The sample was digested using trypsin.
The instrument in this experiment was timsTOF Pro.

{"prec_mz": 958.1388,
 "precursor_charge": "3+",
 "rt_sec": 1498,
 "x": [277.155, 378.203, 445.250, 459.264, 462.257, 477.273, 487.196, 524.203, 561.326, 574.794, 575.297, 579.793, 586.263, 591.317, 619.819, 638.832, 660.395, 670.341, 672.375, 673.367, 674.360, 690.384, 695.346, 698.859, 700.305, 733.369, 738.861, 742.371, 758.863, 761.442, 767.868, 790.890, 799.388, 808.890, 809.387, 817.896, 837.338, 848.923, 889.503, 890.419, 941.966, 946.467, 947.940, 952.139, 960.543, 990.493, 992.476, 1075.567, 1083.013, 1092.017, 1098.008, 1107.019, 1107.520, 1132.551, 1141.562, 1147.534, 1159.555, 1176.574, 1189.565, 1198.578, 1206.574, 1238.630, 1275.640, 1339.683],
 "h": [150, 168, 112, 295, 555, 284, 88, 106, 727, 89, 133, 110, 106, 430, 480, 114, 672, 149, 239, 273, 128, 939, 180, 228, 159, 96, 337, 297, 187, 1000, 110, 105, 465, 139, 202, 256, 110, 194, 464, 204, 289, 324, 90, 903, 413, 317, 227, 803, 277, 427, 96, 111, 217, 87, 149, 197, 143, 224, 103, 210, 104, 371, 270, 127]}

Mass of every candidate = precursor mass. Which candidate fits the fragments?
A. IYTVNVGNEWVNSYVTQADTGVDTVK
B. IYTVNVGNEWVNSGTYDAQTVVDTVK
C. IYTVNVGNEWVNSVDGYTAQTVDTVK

Select B (IYTVNVGNEWVNSGTYDAQTVVDTVK).

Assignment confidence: high, 99%
Fragment matches:
mz,ion
462.26,y(4)
561.33,y(5) +V
660.40,y(6) +V
761.44,y(7) +T
889.50,y(8) +Q
445.25,y(8)^2
960.54,y(9) +A
1075.57,y(10) +D
1238.63,y(11) +Y
619.82,y(11)^2
1339.68,y(12) +T
670.34,y(12)^2
698.86,y(13)^2 +G
742.37,y(14)^2 +S
799.39,y(15)^2 +N
848.92,y(16)^2 +V
941.97,y(17)^2 +W
1092.02,y(20)^2 +GNE
1141.56,y(21)^2 +V
1198.58,y(22)^2 +N
277.16,b(2) +IY
378.20,b(3) +T
477.27,b(4) +V
591.32,b(5) +N
690.38,b(6) +V
990.49,b(9) +GNE
1176.57,b(10) +W
1275.64,b(11) +V
733.37,y(14)-H2O^2
1083.01,y(20)-H2O^2
1132.55,y(21)-H2O^2
1189.57,y(22)-H2O^2
459.26,b(4)-H2O
672.38,b(6)-H2O
1159.56,b(10)-NH3
952.14,p-H2O^3
487.20,internal-GNEW